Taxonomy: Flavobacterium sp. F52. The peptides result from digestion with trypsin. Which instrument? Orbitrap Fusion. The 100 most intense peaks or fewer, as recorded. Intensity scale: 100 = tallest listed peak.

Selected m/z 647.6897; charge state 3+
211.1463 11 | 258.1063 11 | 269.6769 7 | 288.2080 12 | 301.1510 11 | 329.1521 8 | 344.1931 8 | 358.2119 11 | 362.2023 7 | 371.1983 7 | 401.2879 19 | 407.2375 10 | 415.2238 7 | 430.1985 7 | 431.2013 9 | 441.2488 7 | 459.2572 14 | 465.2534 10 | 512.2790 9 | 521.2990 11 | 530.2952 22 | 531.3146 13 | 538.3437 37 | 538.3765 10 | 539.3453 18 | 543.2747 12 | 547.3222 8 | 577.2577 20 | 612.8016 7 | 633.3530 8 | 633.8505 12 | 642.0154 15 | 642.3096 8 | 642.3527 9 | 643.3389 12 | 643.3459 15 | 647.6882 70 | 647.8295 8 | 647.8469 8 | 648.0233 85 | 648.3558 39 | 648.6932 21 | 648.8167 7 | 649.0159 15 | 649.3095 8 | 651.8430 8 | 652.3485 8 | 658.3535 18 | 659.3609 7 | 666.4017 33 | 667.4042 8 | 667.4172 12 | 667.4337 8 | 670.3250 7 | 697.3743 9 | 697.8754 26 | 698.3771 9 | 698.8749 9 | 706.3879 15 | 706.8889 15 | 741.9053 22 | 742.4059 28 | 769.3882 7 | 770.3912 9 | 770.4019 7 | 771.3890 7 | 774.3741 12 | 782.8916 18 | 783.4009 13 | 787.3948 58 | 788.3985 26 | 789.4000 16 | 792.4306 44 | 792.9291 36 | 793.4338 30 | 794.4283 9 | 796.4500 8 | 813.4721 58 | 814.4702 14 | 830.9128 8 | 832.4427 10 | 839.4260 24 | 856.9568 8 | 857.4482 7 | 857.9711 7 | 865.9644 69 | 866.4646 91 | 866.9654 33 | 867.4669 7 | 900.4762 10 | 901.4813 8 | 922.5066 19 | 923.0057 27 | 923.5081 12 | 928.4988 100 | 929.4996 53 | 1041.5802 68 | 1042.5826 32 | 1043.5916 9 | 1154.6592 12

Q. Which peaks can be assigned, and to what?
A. 401.2879 [y3], 538.3437 [y4], 269.6769 [y4++], 666.4017 [y5], 813.4721 [y6], 407.2375 [y6++], 928.4988 [y7], 1041.5802 [y8], 521.2990 [y8++], 1154.6592 [y9], 706.3879 [y11++], 741.9053 [y12++], 792.4306 [y13++], 865.9644 [y14++], 922.5066 [y15++], 211.1463 [b2], 358.2119 [b3], 459.2572 [b4], 530.2952 [b5], 658.3535 [b6], 787.3948 [b7], 900.4762 [b8], 796.4500 [y6-NH3], 633.3530 [y10-H2O++], 633.8505 [y10-NH3++], 697.3743 [y11-H2O++], 697.8754 [y11-NH3++], 856.9568 [y14-H2O++], 441.2488 [b4-H2O], 512.2790 [b5-H2O], 769.3882 [b7-H2O], 642.0154 [prec-NH3+++], 647.6882 [prec+++], 258.1063 [int QE], 301.1510 [int TAQ], 539.3453 [y4 iso1], 642.3527 [prec-NH3+++ iso1], 648.0233 [prec+++ iso1], 648.3558 [prec+++ iso2], 648.6932 [prec+++ iso3], 659.3609 [b6 iso1], 667.4042 [y5 iso1], 698.3771 [y11-NH3++ iso1], 698.8749 [y11-NH3++ iso2], 706.8889 [y11++ iso1], 742.4059 [y12++ iso1], 788.3985 [b7 iso1], 789.4000 [b7 iso2], 792.9291 [y13++ iso1], 793.4338 [y13++ iso2], 814.4702 [y6 iso1], 866.4646 [y14++ iso1], 866.9654 [y14++ iso2], 867.4669 [y14++ iso3], 901.4813 [b8 iso1], 923.0057 [y15++ iso1], 923.5081 [y15++ iso2], 929.4996 [y7 iso1], 1042.5826 [y8 iso1], 1043.5916 [y8 iso2]

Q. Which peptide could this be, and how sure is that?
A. PLFTAQEIIDFQHLIR (0.99)